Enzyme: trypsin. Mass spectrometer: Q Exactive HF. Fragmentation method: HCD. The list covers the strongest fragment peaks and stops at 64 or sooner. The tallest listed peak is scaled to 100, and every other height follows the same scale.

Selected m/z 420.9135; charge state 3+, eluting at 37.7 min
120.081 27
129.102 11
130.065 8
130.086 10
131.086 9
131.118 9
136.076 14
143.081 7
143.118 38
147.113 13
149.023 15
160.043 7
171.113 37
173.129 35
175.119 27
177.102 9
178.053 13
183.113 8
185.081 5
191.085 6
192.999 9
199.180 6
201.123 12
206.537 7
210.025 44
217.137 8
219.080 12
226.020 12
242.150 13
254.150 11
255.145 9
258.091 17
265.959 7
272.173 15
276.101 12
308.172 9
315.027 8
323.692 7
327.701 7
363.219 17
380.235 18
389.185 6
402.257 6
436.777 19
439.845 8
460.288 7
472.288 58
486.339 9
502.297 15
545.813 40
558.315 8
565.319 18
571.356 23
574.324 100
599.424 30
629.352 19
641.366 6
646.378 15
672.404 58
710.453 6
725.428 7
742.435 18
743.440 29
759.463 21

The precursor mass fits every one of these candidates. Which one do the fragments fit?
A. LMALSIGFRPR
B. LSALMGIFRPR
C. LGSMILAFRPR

Candidate C. Totals of matched b and y ions: 3 for A, 4 for B and 12 for C.

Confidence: 99%
Ion assignments: 120.081: immonium F; 143.118: a2; 171.113: b2; 175.119: y1; 191.085: int SM-CO; 219.080: int SM; 255.145: y2-NH3; 258.091: int GSM-H2O; 272.173: y2; 276.101: int GSM; 323.692: y5(2+); 380.235: y6(2+); 389.185: b4; 436.777: y7(2+); 502.297: y8(2+); 545.813: y9(2+); 558.315: y4-NH3; 565.319: y10-H2O(2+); 574.324: y10(2+); 629.352: y5-NH3; 646.378: y5; 742.435: y6-NH3; 759.463: y6